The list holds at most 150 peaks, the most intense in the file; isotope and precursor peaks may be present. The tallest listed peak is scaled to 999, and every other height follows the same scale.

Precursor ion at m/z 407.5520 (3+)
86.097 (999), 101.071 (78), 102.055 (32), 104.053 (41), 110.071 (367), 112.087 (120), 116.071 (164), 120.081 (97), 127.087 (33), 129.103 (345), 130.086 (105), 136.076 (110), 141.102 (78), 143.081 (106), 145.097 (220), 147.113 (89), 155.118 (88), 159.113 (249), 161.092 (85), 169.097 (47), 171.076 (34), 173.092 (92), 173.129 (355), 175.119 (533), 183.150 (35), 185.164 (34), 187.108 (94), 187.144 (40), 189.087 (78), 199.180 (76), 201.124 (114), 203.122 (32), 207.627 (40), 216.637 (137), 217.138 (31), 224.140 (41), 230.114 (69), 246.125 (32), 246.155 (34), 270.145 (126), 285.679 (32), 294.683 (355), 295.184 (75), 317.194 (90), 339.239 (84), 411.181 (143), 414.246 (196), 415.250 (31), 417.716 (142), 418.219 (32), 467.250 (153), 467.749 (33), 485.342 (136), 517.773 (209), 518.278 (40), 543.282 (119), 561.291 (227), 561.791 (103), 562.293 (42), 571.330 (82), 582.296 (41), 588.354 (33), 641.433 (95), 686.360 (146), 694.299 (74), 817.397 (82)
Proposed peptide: VSTVMDTVGRR (confident, 99%)
Explained intensity: 39%
Bond coverage: 6 of 10
Ion assignments:
ion	m/z
y1	175.119
y5^2	294.683
a2	159.113
y10^2	561.291
y9^2	517.773
TVGR internal	414.246
y8^2	467.250
y6-NH3	686.360
y7^2	417.716
b3-H2O	270.145
R-NH3 immonium	112.087
y10^2 isotope	561.791
b2	187.108
y5-NH3	571.330
y7-NH3	817.397
y5^2 isotope	295.184
b2-H2O	169.097
y10^2 2nd isotope	562.293
M immonium	104.053
y9^2 isotope	518.278
y8^2 isotope	467.749
y5	588.354
y5-H2O^2	285.679
y7^2 isotope	418.219
TVGR internal isotope	415.250

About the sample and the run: The protease here was trypsin. Instrument: Q Exactive.